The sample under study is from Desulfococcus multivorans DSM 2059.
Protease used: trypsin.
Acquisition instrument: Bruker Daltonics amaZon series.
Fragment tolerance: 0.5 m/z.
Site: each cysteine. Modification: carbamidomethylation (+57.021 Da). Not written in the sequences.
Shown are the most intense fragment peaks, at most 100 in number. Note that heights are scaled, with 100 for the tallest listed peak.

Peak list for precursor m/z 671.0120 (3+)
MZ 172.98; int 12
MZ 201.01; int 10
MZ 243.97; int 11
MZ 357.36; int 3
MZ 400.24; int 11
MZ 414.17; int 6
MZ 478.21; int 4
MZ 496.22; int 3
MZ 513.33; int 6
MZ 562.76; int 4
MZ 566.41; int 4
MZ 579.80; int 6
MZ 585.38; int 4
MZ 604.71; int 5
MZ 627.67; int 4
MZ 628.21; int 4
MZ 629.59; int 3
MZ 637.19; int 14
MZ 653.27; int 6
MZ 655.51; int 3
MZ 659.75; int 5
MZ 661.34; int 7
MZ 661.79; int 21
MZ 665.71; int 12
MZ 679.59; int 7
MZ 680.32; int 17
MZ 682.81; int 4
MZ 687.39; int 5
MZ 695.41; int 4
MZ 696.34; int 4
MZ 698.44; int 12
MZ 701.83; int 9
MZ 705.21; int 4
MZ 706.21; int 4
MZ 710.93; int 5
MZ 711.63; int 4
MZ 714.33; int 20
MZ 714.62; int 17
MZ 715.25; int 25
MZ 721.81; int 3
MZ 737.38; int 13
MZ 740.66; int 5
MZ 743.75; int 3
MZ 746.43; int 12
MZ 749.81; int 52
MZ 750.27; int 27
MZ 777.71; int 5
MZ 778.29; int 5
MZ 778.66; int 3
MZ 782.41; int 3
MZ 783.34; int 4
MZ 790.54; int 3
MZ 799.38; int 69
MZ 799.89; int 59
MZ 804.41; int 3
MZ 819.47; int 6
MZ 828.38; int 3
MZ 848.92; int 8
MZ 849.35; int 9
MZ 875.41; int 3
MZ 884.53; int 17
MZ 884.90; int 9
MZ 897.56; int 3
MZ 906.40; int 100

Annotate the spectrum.
172.98 → a_2
201.01 → b_2
243.97 → y_2
357.36 → y_3
414.17 → b_4
513.33 → b_5
562.76 → y_9++
579.80 → b_11++
637.19 → b_12++
661.79 → y_11-H2O++
701.83 → b_13-H2O++
710.93 → b_13++
714.33 → y_12++
737.38 → b_14-H2O++
746.43 → b_14++
749.81 → y_13++
799.38 → y_14++
849.35 → y_15++
884.53 → b_16++
906.40 → y_16++

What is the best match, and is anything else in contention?
TVNVVASSEDRDFAYIPK
ID confidence: firm, 99%

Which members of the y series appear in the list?
y2, y3, y9, y12, y13, y14, y15 and y16.

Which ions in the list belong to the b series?
b2, b4, b5, b11, b12, b13, b14 and b16.

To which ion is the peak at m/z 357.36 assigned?
m/z 357.36 is labelled y_3, which refers to the last 3 residues (IPK), charge 1+.

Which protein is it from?
Phosphoserine aminotransferase (serC, S7U1G3), residues 118 to 135.